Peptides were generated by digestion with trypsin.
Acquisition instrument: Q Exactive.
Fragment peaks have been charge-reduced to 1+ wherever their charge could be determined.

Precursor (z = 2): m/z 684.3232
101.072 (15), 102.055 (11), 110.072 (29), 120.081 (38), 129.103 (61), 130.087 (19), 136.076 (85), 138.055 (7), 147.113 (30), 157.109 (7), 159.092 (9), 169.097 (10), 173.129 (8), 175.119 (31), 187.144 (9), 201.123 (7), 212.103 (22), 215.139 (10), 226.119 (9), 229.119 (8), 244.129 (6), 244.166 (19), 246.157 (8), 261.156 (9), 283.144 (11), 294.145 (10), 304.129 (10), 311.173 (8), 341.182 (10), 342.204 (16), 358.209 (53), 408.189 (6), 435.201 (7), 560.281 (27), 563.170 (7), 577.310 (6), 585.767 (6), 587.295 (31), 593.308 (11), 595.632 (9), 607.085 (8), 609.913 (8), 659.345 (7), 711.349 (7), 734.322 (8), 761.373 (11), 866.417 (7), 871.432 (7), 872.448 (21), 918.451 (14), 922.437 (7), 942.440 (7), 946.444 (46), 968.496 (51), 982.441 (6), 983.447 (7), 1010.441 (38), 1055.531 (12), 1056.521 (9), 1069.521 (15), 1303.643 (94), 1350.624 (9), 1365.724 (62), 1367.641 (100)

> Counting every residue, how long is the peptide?
11 residues long.

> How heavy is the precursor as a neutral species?
Using (m/z − 1.00728) × 2, the mass is 1366.632 Da.

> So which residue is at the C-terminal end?
K (lysine).

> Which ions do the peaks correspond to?
1367.641: parent, 129.103: y1-18, 358.209: y3, 946.444: b8-64, 1010.441: b8, 120.081: imm. F, 587.295: b5, 147.113: y1, 130.087: y1-17, 102.055: imm. E, 341.182: y3-17, 261.156: y2, 983.447: a8 M+1, 244.129: y2-17, 982.441: a8

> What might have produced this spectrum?
RAPFDM(+15.99)FEPNK
Confidence: 0.99

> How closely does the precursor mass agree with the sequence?
The calculated value is m/z 684.3243, and the resulting error is -1.6 ppm.

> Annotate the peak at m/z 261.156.
m/z: 261.156 | Ion: y2 | Description: the last 2 residues (NK), charge 1+

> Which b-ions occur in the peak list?
b5 and b8.